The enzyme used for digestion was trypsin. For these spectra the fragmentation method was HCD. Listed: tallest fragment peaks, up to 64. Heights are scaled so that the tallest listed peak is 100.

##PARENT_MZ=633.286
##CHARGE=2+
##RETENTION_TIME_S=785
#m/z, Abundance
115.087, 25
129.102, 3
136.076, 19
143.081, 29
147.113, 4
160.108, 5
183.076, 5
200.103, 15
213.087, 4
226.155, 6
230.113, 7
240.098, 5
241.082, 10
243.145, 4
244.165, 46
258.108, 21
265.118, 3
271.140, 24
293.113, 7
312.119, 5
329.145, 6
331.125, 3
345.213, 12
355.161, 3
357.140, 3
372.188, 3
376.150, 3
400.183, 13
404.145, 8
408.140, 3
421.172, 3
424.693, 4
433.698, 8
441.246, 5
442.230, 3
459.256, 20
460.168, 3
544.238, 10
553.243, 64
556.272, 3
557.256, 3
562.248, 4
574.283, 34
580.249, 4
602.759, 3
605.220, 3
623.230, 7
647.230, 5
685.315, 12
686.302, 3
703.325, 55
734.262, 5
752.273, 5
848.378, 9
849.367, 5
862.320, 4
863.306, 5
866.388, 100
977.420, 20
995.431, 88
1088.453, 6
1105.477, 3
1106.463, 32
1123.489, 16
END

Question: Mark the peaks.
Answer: 147.11: y1 +K, 244.17: y2 +P, 345.21: y3 +T, 459.26: y4 +N, 574.28: y5 +D, 703.33: y6 +E, 866.39: y7 +Y, 433.70: y7 2+, 995.43: y8 +E, 1123.49: y9 +Q, 562.25: y9 2+, 143.08: b2 +AA, 271.14: b3 +Q, 400.18: b4 +E, 129.10: y1-H2O, 226.16: y2-H2O, 441.25: y4-H2O, 442.23: y4-NH3, 556.27: y5-H2O, 557.26: y5-NH3, 685.32: y6-H2O, 686.30: y6-NH3, 848.38: y7-H2O, 849.37: y7-NH3, 424.69: y7-H2O 2+, 977.42: y8-H2O, 1105.48: y9-H2O, 1106.46: y9-NH3, 553.24: y9-H2O 2+, 115.09: a2, 243.15: a3, 372.19: a4, 200.10: internal AQ, 230.11: internal QE-CO, 240.10: internal QE-H2O, 258.11: internal QE, 265.12: internal EY-CO, 293.11: internal EY, 329.15: internal AQE, 331.13: internal DNT, 408.14: internal YED, 421.17: internal QEY, 460.17: internal EDNT, 136.08: immonium Y

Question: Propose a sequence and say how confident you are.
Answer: AAQEYEDNTPK
Confidence: secure
Next best: none in contention